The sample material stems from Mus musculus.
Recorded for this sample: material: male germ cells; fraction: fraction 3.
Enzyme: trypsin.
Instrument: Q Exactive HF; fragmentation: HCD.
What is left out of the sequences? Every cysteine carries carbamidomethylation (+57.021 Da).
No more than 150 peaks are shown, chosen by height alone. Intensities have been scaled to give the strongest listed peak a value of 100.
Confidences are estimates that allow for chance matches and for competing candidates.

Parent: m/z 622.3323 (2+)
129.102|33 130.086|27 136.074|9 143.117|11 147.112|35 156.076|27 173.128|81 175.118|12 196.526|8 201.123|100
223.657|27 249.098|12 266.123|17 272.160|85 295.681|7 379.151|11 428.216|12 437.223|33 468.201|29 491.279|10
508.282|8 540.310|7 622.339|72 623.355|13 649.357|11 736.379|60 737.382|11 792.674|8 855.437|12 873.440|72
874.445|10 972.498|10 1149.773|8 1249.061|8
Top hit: SLAVHSGTTGSVK
Match probability: 0.99
Intensity explained: 67%; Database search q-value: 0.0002
Explained peaks:
201.123	b2
272.160	b3
173.128	a2
873.440	y9
736.379	y8
147.112	y1
437.223	y9²⁺
129.102	y1-H2O
130.086	y1-NH3
855.437	y9-H2O
428.216	y9-H2O²⁺
737.382	y8 13C
874.445	y9 13C
491.279	y5
972.498	y10
508.282	b5